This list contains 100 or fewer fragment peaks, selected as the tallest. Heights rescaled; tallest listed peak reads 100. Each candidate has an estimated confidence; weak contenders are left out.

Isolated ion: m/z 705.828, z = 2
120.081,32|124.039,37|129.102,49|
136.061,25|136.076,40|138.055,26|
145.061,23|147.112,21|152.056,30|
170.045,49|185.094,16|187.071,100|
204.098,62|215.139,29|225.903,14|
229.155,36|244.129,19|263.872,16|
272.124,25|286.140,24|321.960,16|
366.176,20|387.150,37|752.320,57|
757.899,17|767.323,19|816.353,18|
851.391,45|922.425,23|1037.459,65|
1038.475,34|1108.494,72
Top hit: DGVDVEHVADAVNA
Conf.: almost certain
Also possible: none found
Modified residues: none
Formula: C58H91N17O24
Monoisotopic mass: 1409.6423 Da
Protein: Uncharacterized protein (AFUA_4G09310, Q4WPH8)
Position in protein: 197-210
Precursor neutral mass: 1409.641 Da
Peak assignments:
145.061	a2
187.071	y2-NH3
204.098	y2
244.129	a3
272.124	b3
286.140	y3-NH3
366.176	internal-VEH
387.150	b4
752.320	b7
851.391	b8
922.425	b9
1037.459	b10
1108.494	b11

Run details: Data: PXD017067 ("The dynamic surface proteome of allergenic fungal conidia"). The study profiles surface-exposed and secreted proteins of allergenic fungal conidia by trypsin shaving, comparing the Aspergillus fumigatus surface proteome across growth temperatures and germination stages, and extends the comparison to Alternaria alternata, Penicillium rubens and Cladosporium herbarum. Recorded for this sample: strain: CEA10; material: resting conidia. Cleaved with trypsin. The measurements were made on Q Exactive.